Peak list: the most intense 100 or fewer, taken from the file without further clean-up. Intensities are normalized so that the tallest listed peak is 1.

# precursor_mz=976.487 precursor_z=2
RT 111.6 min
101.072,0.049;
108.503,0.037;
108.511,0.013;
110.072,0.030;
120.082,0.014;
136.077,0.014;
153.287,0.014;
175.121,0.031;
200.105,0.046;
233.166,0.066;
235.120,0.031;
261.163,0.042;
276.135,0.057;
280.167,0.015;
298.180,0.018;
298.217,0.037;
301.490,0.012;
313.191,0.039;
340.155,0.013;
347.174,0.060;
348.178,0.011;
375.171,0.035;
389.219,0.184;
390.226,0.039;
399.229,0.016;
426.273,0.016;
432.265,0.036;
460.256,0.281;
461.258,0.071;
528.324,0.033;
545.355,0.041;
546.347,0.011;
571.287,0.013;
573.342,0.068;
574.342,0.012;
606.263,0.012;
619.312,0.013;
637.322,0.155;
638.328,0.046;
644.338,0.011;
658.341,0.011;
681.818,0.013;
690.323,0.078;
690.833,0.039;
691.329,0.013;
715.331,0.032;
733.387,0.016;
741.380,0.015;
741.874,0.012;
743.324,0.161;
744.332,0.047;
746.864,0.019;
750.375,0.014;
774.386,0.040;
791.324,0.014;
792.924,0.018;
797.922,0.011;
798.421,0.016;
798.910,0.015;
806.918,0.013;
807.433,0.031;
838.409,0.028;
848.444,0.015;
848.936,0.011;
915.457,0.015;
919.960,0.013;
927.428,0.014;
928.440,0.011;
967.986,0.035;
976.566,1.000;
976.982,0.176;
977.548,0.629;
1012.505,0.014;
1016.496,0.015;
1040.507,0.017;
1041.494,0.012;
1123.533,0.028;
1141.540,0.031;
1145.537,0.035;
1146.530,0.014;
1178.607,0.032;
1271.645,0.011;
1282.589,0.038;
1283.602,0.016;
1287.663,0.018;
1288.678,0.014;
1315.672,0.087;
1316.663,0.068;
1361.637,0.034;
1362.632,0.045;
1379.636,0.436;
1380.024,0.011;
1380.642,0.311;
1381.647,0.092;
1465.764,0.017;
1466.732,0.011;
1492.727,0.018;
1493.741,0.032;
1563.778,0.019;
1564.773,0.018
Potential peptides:
  IFQALPHENQHPSLTGY (confidence 0.99)
Mods: none | Calculated mass: 1950.9588 Da | Matched intensity: 55% | Backbone bonds with an ion: 12 of 16 | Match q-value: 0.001 | Protein match: Cystatin A (CSTA, A0A8V0ZET4) | Residues: 93-109 | Protein's organism: Gallus gallus | Peptide ends: one end was not made by the enzyme
Annotated peaks: imm Q = 101.072, imm H = 110.072, imm F = 120.082, imm Y = 136.077, int(QA) = 200.105, a2 = 233.166, int(PH) = 235.120, b2 = 261.163, int(FQ) = 276.135, int(PSL-H2O) = 280.167, int(PSL) = 298.180, int(QAL) = 313.191, y3 = 340.155, int(FQA) = 347.174, int(FQA) isotope = 348.178, b3 = 389.219, b3 isotope = 390.226, int(PSLT) = 399.229, a4 = 432.265, b4 = 460.256, b4 isotope = 461.258, b5 = 573.342, b5 isotope = 574.342, y6-H2O = 619.312, y6 = 637.322, y6 isotope = 638.328, b11++ = 658.341, y12-NH3++ = 681.818, y12++ = 690.323, b13-H2O++ = 741.380, int(PHENQH) = 743.324, int(PHENQH) isotope = 744.332, y13++ = 746.864, b13++ = 750.375, y7 = 774.386, b14-H2O++ = 797.922, b14-NH3++ = 798.421, b14++ = 806.918, b15-H2O++ = 848.444, b15-NH3++ = 848.936, y16++ = 919.960, precursor-NH3++ = 967.986, y9 = 1016.496, y10 = 1145.537, b10 = 1178.607, y11 = 1282.589, y11 isotope = 1283.602, a11 = 1287.663, b11 = 1315.672, y12-H2O = 1361.637, y12-NH3 = 1362.632, y12 = 1379.636, y12 isotope = 1380.642, y12 2nd isotope = 1381.647, y13 = 1492.727, y13 isotope = 1493.741, y14 = 1563.778, y14 isotope = 1564.773

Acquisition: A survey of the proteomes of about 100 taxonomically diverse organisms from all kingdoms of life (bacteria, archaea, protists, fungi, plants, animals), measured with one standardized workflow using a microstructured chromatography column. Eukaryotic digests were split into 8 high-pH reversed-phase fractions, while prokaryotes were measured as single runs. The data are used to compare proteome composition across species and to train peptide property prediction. Proteins were subjected to digestion with trypsin. Which instrument and fragmentation? Q Exactive and HCD.